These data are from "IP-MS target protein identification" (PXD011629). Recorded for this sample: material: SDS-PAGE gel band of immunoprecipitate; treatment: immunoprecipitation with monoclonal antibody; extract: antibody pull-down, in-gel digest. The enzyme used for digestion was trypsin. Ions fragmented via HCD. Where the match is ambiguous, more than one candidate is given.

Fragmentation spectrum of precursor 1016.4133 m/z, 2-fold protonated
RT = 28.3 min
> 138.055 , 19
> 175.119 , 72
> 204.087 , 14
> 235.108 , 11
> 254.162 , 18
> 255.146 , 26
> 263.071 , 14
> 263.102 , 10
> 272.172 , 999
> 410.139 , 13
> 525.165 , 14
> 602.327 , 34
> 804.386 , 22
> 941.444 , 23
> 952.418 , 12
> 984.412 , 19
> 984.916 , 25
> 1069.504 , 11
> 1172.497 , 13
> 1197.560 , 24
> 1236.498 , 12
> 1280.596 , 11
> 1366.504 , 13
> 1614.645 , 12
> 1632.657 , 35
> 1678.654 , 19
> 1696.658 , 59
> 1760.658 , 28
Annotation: y1 +R (175.119), y2 +P (272.172), y5 +SKD (602.327), y7 +SD (804.386), y8 +H (941.444), y9 +Q (1069.504), y11 +GA (1197.560), b2 +DF (263.102), b3 +M(+15.99) (410.139), b4 +D (525.165), b15 (1760.658), y2-H2O (254.162), y2-NH3 (255.146), y12-CH4SO (1280.596), b12-CH4SO (1366.504), b15-CH4SO (1696.658), a2 (235.108), p-CH4SO++ (984.412), internal-M(+15.99)D (263.071), p-CH4SO++ M+1 (984.916)
Peptide call: DFM(+15.99)DYM(+15.99)GAQHSDSKDPR (0.99)
Mods: oxidation on M3 and oxidation on M6; Chemical formula: C83H122N24O32S2; Theoretical neutral mass: 2030.8098 Da; Bonds covered: 10 of 16; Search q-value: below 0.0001; Neutral mass: 2030.812 Da